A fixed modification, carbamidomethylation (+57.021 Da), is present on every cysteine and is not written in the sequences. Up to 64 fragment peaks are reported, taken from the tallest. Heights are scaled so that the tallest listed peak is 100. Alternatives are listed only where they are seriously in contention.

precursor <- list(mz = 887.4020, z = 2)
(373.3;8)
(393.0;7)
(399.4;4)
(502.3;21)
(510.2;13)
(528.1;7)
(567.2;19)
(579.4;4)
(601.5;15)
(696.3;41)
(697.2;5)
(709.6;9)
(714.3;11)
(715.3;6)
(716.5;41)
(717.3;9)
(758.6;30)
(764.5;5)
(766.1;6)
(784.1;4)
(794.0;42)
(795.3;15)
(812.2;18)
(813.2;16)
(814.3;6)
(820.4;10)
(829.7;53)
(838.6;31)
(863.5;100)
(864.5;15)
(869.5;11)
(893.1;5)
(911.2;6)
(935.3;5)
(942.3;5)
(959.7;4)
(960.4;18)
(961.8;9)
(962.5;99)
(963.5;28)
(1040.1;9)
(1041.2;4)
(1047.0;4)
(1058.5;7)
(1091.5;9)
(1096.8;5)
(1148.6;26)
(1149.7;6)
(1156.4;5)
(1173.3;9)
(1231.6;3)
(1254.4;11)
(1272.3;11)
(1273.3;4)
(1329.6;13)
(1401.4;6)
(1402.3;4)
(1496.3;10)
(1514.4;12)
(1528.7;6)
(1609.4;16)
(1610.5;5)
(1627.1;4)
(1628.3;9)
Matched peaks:
y3 373.3
y4 502.3
y5 601.5
y6 716.5
y7 863.5
y8 962.5
y9 1091.5
y10 1148.6
y11 1329.6
y12++ 758.6
b6 812.2
b7 911.2
b8 1058.5
b9 1173.3
b10 1272.3
y11-H3PO4 1231.6
y12-H3PO4++ 709.6
b4-H3PO4 528.1
b6-H3PO4 714.3
b8-H3PO4 960.4
b9-NH3 1156.4
b10-H2O 1254.4
parent-H3PO4++ 838.6
b6-H3PO4 isotope 715.3
y6 isotope 717.3
y7 isotope 864.5
y8 isotope 963.5
y10 isotope 1149.7
b10 isotope 1273.3
ID: EEWT[Phospho]GEVFDVELIK, probability 0.99
Modified residues: phosphorylation on T4
Elemental formula: C78H117N16O29P
Error: -0.9 ppm
Bonds covered: 10 of 13
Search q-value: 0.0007
Neutral mass: 1772.789 Da

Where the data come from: Source organism: Arabidopsis thaliana. enzyme=trypsin. Acquired on LTQ Orbitrap. Low-resolution MS/MS; allow 0.5 m/z on fragment masses.